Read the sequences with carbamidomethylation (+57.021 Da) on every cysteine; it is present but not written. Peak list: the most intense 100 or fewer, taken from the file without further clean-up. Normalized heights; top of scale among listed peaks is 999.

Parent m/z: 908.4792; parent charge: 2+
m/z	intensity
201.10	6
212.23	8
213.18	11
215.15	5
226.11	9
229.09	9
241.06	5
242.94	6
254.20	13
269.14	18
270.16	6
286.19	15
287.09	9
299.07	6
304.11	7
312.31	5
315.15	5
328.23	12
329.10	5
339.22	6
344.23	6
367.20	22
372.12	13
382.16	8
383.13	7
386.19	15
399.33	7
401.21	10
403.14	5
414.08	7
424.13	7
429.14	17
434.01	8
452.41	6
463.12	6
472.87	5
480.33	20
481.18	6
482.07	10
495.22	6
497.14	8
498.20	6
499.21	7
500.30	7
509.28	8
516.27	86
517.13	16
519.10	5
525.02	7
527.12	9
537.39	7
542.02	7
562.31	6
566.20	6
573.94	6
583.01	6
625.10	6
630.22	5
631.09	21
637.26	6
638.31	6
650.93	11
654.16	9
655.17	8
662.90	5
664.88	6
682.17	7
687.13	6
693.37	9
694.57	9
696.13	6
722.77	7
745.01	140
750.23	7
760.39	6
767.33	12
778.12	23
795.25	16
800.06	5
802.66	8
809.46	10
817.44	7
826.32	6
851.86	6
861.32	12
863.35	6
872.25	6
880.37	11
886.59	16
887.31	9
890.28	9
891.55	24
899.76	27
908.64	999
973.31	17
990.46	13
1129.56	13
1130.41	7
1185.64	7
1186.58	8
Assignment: LVDTAGIRETEDIVER (secure)
Backbone bonds with an ion: 10 of 15; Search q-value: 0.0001; Order not fixed by the main ion series: L1-V2, A5-R8, E15-R16
Explained peaks: b2 213.18, y2 304.11, b3 328.23, y3-NH3 386.19, a4 401.21, y3 403.14, b4 429.14, y4-NH3 499.21, y4 516.27, y4 M+1 517.13, y13^2 745.01, y6 760.39, b8-NH3 809.46, b8 826.32, y7 861.32, y8-NH3 973.31, y8 990.46, y9-NH3 1129.56, y9-NH3 M+1 1130.41, b11 1185.64

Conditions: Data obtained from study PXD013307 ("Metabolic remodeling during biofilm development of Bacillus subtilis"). Organism of origin: Bacillus subtilis subsp. subtilis NCIB 3610 = ATCC 6051 = DSM 10. Proteins were proteolysed with trypsin. Dissociation method: HCD. Fragments were measured at unit resolution, so match them within 0.5 m/z.